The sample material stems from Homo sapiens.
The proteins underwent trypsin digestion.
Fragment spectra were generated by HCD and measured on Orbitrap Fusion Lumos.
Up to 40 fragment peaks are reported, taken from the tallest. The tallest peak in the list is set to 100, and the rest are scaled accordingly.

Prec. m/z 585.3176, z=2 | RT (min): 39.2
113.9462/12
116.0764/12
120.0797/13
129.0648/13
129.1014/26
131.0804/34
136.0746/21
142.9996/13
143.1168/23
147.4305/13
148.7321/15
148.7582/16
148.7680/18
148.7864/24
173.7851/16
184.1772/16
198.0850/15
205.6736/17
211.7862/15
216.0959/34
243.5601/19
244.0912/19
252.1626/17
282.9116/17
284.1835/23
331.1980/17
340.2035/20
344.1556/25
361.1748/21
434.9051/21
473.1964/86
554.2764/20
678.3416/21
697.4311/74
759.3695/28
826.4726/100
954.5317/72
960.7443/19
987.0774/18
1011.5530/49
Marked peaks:
ion	m/z
y6	697.4311
y7 +E	826.4726
y8 +Q	954.5317
y9 +G	1011.5530
b2 +(+57.02)-TG	216.0959
b3 +Q	344.1556
b4 +E	473.1964
b2-H2O	198.0850
a1	131.0804
Assignment: (+57.02)-TGQEIPVNVR
Assignment confidence: low